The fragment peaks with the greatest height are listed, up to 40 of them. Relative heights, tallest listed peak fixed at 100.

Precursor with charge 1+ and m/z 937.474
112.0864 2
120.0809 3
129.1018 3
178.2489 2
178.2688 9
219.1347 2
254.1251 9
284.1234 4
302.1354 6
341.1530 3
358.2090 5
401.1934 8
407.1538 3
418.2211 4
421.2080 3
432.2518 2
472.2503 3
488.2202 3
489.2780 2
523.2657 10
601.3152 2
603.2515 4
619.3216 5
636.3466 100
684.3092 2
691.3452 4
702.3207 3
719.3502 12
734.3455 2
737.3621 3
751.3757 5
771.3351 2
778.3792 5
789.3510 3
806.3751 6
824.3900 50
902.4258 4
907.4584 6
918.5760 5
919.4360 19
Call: VSDFGGRSL (very strong)
Calculated mass: 936.4665 Da | Share of listed intensity explained: 51% | Protein: Replication protein A 70 kDa DNA-binding subunit (RPA1, P27694) | Protein positions: 383-391
Matched peaks: 219.1347 [y2] | 432.2518 [y4] | 489.2780 [y5] | 636.3466 [y6] | 751.3757 [y7] | 302.1354 [b3] | 719.3502 [b7] | 806.3751 [b8] | 472.2503 [y5-NH3] | 619.3216 [y6-NH3] | 734.3455 [y7-NH3] | 488.2202 [b5-H2O] | 702.3207 [b7-NH3] | 789.3510 [b8-NH3] | 407.1538 [SDFG internal] | 418.2211 [FGGR internal] | 112.0864 [imm(R-NH3)] | 120.0809 [imm(F)]

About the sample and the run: Organism: Homo sapiens. Recorded for this sample: clinical group: acute myeloid leukemia; extract: HLA-bound peptides (immunoprecipitation). The spectra come from peptides that were not subjected to protease digestion. Precursors were fragmented using HCD.